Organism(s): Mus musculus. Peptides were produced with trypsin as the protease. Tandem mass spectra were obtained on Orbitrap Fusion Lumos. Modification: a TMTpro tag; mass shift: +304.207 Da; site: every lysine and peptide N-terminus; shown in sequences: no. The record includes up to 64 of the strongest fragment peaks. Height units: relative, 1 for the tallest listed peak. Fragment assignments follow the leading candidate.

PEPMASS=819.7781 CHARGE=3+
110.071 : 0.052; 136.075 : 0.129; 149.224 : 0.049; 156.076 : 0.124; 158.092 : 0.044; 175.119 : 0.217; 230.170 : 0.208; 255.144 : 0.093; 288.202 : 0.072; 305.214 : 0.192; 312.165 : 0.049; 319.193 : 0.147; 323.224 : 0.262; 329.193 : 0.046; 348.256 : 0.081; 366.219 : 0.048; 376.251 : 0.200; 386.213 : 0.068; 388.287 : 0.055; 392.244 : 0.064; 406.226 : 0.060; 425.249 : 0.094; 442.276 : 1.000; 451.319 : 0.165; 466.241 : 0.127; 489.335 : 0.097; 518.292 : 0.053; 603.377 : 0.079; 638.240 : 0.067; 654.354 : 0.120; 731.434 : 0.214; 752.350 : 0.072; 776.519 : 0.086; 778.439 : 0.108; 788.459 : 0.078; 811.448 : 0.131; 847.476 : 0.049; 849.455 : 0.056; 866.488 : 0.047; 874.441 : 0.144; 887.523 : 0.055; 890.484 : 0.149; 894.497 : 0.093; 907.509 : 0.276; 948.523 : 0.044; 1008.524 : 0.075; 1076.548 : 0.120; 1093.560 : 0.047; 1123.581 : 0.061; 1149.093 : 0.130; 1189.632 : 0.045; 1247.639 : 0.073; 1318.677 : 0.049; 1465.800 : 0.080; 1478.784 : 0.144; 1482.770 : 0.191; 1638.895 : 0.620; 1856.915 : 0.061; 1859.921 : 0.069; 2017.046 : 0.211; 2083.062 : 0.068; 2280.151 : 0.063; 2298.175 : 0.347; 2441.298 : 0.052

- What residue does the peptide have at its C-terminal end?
  R (arginine).

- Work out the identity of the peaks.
  175.119 -> y1 +R; 329.193 -> y3 +GP; 442.276 -> y4 +L; 654.354 -> y6 +PD; 907.509 -> y8 +PR; 376.251 -> b1 +A; 489.335 -> b2 +L; 603.377 -> b3 +N; 731.434 -> b4 +Q; 894.497 -> b5 +Y; 1008.524 -> b15++; 158.092 -> y1-NH3; 255.144 -> y2-NH3; 312.165 -> y3-NH3; 425.249 -> y4-NH3; 890.484 -> y8-NH3; 1076.548 -> y10-NH3; 1189.632 -> y11-NH3; 348.256 -> a1; 466.241 -> internal PRPD; 136.075 -> immonium Y; 305.214 -> whole tag

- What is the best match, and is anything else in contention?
  ALNQYQTQLGEPRPDLGPR (99%)